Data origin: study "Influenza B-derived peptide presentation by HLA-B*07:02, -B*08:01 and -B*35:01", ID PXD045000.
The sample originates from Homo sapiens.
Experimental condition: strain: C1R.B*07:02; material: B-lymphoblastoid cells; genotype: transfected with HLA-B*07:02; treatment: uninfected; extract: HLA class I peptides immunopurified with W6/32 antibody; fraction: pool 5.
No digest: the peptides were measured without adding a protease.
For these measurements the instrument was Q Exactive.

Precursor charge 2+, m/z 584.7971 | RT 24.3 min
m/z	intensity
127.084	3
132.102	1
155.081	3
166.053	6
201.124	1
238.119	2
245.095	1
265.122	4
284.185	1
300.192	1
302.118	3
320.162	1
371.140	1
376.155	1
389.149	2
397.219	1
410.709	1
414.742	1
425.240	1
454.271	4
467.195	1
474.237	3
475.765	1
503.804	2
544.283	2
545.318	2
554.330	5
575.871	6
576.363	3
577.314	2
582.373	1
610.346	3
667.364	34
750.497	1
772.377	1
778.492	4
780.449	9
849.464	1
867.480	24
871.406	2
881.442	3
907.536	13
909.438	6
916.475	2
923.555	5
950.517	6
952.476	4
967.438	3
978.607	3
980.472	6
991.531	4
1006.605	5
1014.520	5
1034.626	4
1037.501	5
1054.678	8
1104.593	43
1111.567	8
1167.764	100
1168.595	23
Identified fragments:
* 132.102 = y1
* 397.219 = y4
* 610.346 = y6
* 667.364 = y7
* 780.449 = y8
* 867.480 = y9
* 1014.520 = y10
* 1111.567 = y11
* 155.081 = b2
* 302.118 = b3
* 389.149 = b4
* 772.377 = b8
* 909.438 = b9
* 980.472 = b10
* 1037.501 = b11
* 849.464 = y9-H2O
* 425.240 = y9-H2O²⁺
* 950.517 = y10-CH4SO
* 238.119 = b3-CH4SO
* 371.140 = b4-H2O
* 916.475 = b10-CH4SO
* 881.442 = a9
* 952.476 = a10
* 1168.595 = precursor
Proposed sequence: GPM[+15.9949]SLGGRHAGL, 0.99
Mods: oxidation on M3; Calculated monoisotopic mass: 1167.5819 Da; Matched intensity: 38%; Source protein: Transcription factor E2-alpha (TCF3, P15923); Residues: 431-442; Organism: Homo sapiens